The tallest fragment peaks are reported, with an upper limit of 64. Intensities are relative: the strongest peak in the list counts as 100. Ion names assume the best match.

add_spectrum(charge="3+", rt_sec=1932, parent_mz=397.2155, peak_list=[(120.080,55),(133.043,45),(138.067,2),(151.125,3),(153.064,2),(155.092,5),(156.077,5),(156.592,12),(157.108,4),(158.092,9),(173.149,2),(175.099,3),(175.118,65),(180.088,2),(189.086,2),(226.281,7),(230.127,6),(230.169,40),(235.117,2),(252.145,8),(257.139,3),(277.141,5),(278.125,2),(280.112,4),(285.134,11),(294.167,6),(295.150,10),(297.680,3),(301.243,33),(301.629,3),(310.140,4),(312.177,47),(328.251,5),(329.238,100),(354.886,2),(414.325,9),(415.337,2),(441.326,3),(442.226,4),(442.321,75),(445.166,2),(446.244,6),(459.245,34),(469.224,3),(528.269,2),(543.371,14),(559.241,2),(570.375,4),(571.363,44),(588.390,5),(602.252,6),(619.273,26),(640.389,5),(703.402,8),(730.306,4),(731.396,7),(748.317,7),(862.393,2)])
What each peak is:
| m/z | ion |
|---|---|
| 175.12 | y1+ +R |
| 312.18 | y2+ +H |
| 156.59 | y2++ |
| 459.25 | y3+ +F |
| 230.13 | y3++ |
| 619.27 | y4+ +C(cam) |
| 310.14 | y4++ |
| 748.32 | y5+ +E |
| 329.24 | b1+ +(tmt)-V |
| 442.32 | b2+ +L |
| 571.36 | b3+ +E |
| 731.40 | b4+ +C(cam) |
| 157.11 | y1-H2O+ |
| 158.09 | y1-NH3+ |
| 294.17 | y2-H2O+ |
| 295.15 | y2-NH3+ |
| 602.25 | y4-NH3+ |
| 301.63 | y4-NH3++ |
| 730.31 | y5-H2O+ |
| 301.24 | a1+ |
| 414.33 | a2+ |
| 543.37 | a3+ |
| 703.40 | a4+ |
| 257.14 | int FH-CO |
| 285.13 | int FH |
| 445.17 | int C(cam)FH |
| 120.08 | imm. F |
| 133.04 | imm. C(cam) |
| 230.17 | tag ion |
Interpretation: (tmt)-VLEC(cam)FHR (confident)
Calculated monoisotopic mass: 1188.6277 Da; Precursor mass error: -2.5 ppm; Bonds covered: 6 of 6; Source protein: MAP kinase-activated protein kinase 3 (MAPKAPK3, Q16644); Position in protein: 58-64

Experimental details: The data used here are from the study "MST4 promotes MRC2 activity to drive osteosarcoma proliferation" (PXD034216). The biological source of the sample is Homo sapiens. Sample details: strain: SaOS-2; material: osteosarcoma cells; tmt mix: MST4 overexpression and empty vector control, three replicates each. Digestion of the proteins employed trypsin. The spectra come from Orbitrap Fusion, and fragmentation was by HCD.